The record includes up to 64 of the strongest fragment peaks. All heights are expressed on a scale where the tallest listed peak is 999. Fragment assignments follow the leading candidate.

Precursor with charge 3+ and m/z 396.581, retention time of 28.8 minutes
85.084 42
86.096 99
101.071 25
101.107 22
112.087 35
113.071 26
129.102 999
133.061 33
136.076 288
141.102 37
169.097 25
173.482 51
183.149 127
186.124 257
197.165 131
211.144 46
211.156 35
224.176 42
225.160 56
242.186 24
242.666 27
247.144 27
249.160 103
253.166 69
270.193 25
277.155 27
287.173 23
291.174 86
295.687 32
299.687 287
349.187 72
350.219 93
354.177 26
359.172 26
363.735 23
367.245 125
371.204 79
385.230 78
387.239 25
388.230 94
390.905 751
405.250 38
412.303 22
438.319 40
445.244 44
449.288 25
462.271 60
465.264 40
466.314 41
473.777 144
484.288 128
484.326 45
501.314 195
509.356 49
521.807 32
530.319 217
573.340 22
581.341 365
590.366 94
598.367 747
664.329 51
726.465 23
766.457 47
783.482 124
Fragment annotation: 133.061 [y1], 388.230 [y3], 501.314 [y4], 598.367 [y5], 299.687 [y5++], 726.465 [y6], 363.735 [y6++], 783.482 [y7], 473.777 [y8++], 530.319 [y9++], 242.186 [b2], 405.250 [b3], 462.271 [b4], 590.366 [b5], 295.687 [b5++], 371.204 [y3-NH3], 484.288 [y4-NH3], 581.341 [y5-NH3], 291.174 [y5-NH3++], 766.457 [y7-NH3], 465.264 [y8-NH3++], 521.807 [y9-NH3++], 224.176 [b2-H2O], 225.160 [b2-NH3], 387.239 [b3-H2O], 445.244 [b4-NH3], 573.340 [b5-NH3], 287.173 [b5-NH3++], 101.107 [a1], 390.905 [precursor-NH3+++], 183.149 [internal PI-CO], 186.124 [internal GK], 211.144 [internal PI], 249.160 [internal LY-CO], 270.193 [internal IR], 277.155 [internal LY], 349.187 [internal YGK], 367.245 [internal PIR], 466.314 [internal PIRV], 86.096 [immonium L/I], 112.087 [immonium R-NH3], 136.076 [immonium Y]
Ranked matches:
1. KLYGKPIRVN	0.99
Modifications: none
Calculated monoisotopic mass: 1186.7186 Da
Matched intensity: 73%
Bonds covered: 8 of 9
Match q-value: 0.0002
Species: Homo sapiens

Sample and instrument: Sample from Homo sapiens. Sample conditions: run type: fraction series; strain: SK-N-MC expressing HLA-A*02:01; material: cells; health: Ewing sarcoma; treatment: interferon gamma; dose: 100 IU/mL; time: 24 h; extract: HLA class I peptides (bb7.2 immunoprecipitation); fraction: 3. Data were acquired on peptides that had not been treated with a protease. Setup: Orbitrap Fusion, HCD.